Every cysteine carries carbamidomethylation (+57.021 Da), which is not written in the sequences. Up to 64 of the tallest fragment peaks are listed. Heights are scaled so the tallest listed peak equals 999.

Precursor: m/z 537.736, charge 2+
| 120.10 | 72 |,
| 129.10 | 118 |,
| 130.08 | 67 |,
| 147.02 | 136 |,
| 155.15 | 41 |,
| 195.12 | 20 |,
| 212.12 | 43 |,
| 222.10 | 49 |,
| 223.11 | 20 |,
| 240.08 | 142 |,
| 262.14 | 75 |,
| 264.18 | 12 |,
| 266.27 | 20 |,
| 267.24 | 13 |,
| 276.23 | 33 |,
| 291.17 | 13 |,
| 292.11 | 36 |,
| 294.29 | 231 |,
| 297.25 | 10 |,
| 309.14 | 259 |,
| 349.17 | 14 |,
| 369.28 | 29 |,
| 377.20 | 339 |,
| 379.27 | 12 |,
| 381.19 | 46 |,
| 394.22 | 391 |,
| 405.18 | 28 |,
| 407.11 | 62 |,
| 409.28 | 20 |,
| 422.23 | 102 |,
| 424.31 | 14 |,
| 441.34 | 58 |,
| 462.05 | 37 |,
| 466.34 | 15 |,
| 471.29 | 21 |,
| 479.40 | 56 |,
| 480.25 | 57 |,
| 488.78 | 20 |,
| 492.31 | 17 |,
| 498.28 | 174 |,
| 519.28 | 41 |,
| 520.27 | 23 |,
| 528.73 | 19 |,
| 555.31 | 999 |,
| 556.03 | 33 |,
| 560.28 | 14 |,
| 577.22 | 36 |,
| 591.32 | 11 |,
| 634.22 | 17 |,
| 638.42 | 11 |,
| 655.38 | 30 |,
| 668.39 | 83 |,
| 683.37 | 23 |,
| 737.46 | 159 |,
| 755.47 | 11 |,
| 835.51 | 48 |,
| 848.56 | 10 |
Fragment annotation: 147.02 (y1+), 294.29 (y2+), 422.23 (y3+), 479.40 (y4+), 240.08 (y4++), 129.10 (y1-H2O+), 276.23 (y2-H2O+), 405.18 (y3-NH3+), 848.56 (y8-H3PO4+), 394.22 (b3-NH3+), 498.28 (b5-H3PO4+), 555.31 (b6-H3PO4+), 683.37 (b7-H3PO4+)
Possible peptides:
#1 KDS(+79.97)GKGQM(+15.99)K - high
Calculated monoisotopic mass: 1073.4577 Da; Explained intensity: 54%; Bond coverage: 4 of 8; Precursor neutral mass: 1073.457 Da; Stretches of unproven order: K1-K5

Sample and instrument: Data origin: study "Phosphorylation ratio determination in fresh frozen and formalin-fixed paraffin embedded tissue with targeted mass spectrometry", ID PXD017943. Species of origin: Homo sapiens. Recorded for this sample: material: formalin-fixed paraffin-embedded brain tissue; clinical group: glioblastoma multiforme. The instrument used was Orbitrap Fusion Lumos. Expect fragment mass errors of up to 0.5 m/z.